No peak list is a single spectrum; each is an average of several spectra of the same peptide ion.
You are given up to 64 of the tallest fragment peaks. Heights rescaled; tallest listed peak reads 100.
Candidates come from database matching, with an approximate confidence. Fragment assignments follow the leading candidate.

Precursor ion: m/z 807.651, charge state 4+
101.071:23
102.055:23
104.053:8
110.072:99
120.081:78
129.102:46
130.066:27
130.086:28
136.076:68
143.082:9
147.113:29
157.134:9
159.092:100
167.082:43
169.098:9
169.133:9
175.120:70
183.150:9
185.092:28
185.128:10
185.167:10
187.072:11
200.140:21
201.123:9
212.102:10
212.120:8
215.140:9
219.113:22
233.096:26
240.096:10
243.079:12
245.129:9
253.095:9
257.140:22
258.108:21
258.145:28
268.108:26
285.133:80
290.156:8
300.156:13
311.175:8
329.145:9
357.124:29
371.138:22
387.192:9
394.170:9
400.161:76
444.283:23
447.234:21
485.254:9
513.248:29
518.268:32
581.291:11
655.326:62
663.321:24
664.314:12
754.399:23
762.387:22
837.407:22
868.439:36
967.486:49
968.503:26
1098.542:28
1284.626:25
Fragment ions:
m/z 175.120: y1 +R
m/z 447.234: y5
m/z 518.268: y6 +A
m/z 655.326: y7 +H
m/z 219.113: y7^3
m/z 754.399: y8 +V
m/z 868.439: y9 +N
m/z 290.156: y9^3
m/z 967.486: y10 +V
m/z 1098.542: y11 +M
m/z 1284.626: y12 +W
m/z 285.133: b2 +FH
m/z 400.161: b3 +D
m/z 513.248: b4 +I
m/z 968.503: y20-17^2
m/z 257.140: a2
m/z 485.254: a4
m/z 143.082: internal AA
m/z 187.072: internal AD
m/z 253.095: internal HD
m/z 258.108: internal AAD
m/z 300.156: internal ADL
m/z 329.145: internal AAAD
m/z 104.053: immonium M
m/z 110.072: immonium H
m/z 120.081: immonium F
m/z 159.092: immonium W
Top hit: FHDIPN[+0.9840]TAAHAVAAAADLGVWMVNVHASGGAR, probability 0.90
Modifications: deamidation on N6
Formula: C142H215N43O42S
Theoretical neutral mass: 3226.5730 Da
Explained intensity: 57%
Protein: Orotidine 5'-phosphate decarboxylase (pyrF, P08244)
Location: 74-105
Order not fixed by the main ion series: F1-H2, P5-V20, S28-A31

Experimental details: The sample derives from Escherichia coli. The spectra were recorded with HCD fragmentation.